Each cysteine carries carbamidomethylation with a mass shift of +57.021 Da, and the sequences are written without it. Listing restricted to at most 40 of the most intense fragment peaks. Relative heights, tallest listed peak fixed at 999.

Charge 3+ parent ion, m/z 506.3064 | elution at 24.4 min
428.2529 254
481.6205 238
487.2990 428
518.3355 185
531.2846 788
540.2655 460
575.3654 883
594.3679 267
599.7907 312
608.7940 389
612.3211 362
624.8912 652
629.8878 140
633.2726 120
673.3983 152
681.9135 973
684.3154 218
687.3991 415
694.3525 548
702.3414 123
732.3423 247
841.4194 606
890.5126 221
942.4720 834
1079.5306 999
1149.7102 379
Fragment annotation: y10++ at 518.3355; y11+ +N at 1149.7102; y12++ +V at 624.8912; y13++ +N at 681.9135; y14+++ +P at 487.2990; y13-NH3++ at 673.3983
Suggested sequence: GPNVNAAVRPLPALK, probability 90%
Mods: none
Chemical formula: C68H117N21O18
Calculated monoisotopic mass: 1515.8885 Da
Precursor error: +5.8 ppm
Residues whose order the peaks leave open: A6-K15

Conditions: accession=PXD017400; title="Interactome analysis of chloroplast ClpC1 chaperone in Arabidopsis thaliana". The sample was prepared from Arabidopsis thaliana. Recorded for this sample: material: rosette leaf, StrepTactin affinity eluate. Digestion: trypsin. The peptides were measured on Q Exactive.